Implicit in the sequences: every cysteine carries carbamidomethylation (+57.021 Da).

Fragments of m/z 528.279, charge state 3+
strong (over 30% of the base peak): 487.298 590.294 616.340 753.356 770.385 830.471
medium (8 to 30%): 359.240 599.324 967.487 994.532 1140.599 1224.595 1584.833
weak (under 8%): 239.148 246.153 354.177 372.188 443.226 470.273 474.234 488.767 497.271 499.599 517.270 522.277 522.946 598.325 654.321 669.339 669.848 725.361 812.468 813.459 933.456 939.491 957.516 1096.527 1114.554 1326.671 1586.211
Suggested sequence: KQDAFYK[hydroxyisobutyryl]EQLAR
Match probability: 90%
Theoretical neutral mass: 1581.8151 Da
Explained intensity: 73%
Cleavages seen: 9 of 11
Protein: MICOS complex subunit Mic19 (Chchd3, Q9CRB9)
Location: 136-147
Measured neutral mass: 1581.815 Da
Residues the ladder does not order: K1-Q2, A11-R12
Peak identities: 239.148 b2-H2O, 246.153 y2, 354.177 b3-H2O, 359.240 y3, 372.188 b3, 443.226 b4, 470.273 y4-NH3, 487.298 y4, 497.271 y7 2+, 522.277 precursor-H2O 3+, 590.294 b5, 598.325 y5-H2O, 616.340 y5, 669.339 b10 2+, 725.361 a6, 753.356 b6, 812.468 y6-H2O, 830.471 y6, 939.491 a7, 967.487 b7, 1096.527 b8, 1140.599 y8, 1224.595 b9, 1326.671 y10

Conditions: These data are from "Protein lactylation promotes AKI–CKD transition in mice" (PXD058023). The sample is from Mus musculus. The study asks whether protein lactylation drives the transition from acute kidney injury to chronic kidney disease in mice. Severe and moderate ischemic AKI models (35 or 25 min bilateral renal ischemia) were compared, and the lactylome of kidney tissue was profiled over time after injury. Experimental condition: material: kidney. Digestion: trypsin. MS instrument: timsTOF Pro. Where isotope peaks gave a fragment's charge, it was converted to its singly charged m/z.